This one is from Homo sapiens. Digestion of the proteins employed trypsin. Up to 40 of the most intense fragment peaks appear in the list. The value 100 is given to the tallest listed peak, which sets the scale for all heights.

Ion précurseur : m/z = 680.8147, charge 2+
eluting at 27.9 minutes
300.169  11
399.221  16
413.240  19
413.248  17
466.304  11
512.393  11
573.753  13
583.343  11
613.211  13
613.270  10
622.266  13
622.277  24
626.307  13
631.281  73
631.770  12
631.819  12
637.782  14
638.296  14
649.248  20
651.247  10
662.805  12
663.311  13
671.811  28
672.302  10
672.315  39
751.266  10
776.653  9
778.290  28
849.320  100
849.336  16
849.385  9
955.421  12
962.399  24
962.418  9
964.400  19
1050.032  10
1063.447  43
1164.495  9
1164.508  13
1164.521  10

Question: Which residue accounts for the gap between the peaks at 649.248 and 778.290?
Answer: The interval measures 129.042 and matches glutamate (E), residue mass 129.043.

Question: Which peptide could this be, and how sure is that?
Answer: VPTTLAEY(ph)C(cam)VK, probability 99%

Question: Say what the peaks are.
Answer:
y4: 649.248
y5 +E: 778.290
y6 +A: 849.320
y7 +L: 962.399
y8 +T: 1063.447
y9 +T: 1164.495
y10²⁺ +P: 631.281
b4: 399.221
b6 +LA: 583.343
b8 +EY(ph): 955.421
y9-H2O²⁺: 573.753
y10-H2O²⁺: 622.277
precursor-H3PO4²⁺: 631.819
precursor-H2O²⁺: 671.811
precursor-NH3²⁺: 672.302
internal-PTTL: 413.240
precursor-H2O²⁺ iso1: 672.315

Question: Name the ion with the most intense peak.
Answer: Ion: y6. m/z: 849.320. Corresponds to the last 6 residues (AEYCVK), charge 1+.

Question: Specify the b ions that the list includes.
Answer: b4, b6 and b8.

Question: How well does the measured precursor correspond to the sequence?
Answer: The m/z should be 680.8146 in theory, so the error is +0.2 ppm.

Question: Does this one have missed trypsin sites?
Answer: Missed sites: 0.